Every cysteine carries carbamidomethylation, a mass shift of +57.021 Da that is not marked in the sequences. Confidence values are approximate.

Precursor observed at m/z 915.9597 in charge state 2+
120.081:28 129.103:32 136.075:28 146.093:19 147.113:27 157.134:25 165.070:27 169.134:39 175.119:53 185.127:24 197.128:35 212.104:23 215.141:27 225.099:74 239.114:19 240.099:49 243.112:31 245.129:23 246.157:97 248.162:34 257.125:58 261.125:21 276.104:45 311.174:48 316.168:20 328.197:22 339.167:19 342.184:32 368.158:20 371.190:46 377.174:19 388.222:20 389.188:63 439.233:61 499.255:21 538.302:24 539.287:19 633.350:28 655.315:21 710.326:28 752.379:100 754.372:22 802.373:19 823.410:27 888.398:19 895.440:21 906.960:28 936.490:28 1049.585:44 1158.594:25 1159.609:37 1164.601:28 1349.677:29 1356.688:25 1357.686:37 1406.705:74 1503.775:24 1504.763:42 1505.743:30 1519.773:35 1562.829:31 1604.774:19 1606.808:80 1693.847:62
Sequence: HSSLGGQDIILYWDAR
Estimated confidence: 0.99
Theoretical neutral mass: 1829.9060 Da | Precursor error: -0.7 ppm | Matched intensity: 33% | Bond coverage: 12 of 15
Peak labels: 136.08 [imm(Y)], 175.12 [y1], 225.10 [b2], 246.16 [y2], 710.33 [y5], 823.41 [y6], 895.44 [b9], 906.96 [parent-H2O++], 936.49 [y7], 1049.59 [y8], 1164.60 [y9], 1349.68 [y11], 1406.71 [y12], 1519.77 [y13], 1606.81 [y14], 1693.85 [y15]

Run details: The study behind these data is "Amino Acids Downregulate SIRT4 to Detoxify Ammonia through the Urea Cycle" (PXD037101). The sample was sourced from Mus musculus. Conditions of this sample: material: liver; extract: carbamyl-lysine peptide immunoenrichment. Proteolysis was carried out with trypsin. Spectra were recorded on Orbitrap Fusion Lumos using HCD fragmentation.